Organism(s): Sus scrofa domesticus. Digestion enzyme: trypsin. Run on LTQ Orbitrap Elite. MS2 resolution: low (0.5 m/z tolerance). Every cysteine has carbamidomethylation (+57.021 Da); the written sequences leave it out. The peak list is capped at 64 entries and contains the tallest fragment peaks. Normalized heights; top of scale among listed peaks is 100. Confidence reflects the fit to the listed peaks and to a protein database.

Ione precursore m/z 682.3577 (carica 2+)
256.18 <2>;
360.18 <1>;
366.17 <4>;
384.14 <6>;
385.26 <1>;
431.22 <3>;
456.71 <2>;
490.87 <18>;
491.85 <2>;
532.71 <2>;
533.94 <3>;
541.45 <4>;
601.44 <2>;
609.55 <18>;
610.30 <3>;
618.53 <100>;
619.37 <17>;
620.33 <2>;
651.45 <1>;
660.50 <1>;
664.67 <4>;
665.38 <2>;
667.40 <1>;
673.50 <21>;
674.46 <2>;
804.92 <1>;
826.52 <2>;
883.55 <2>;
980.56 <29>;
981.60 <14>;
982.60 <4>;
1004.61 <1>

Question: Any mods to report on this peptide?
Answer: Nope.

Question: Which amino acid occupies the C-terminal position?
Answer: R, arginine.

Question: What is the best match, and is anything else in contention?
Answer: GAPGTPGPQGIAGQR
Certainty: secure, 99%

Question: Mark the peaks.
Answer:
| m/z | ion |
|---|---|
| 431.22 | y4 |
| 980.56 | y10 |
| 490.87 | y10 2+ |
| 541.45 | y11 2+ |
| 618.53 | y13 2+ |
| 384.14 | b5 |
| 609.55 | y13-H2O 2+ |
| 366.17 | b5-H2O |
| 673.50 | parent-H2O 2+ |
| 385.26 | b5 isotope |
| 981.60 | y10 isotope |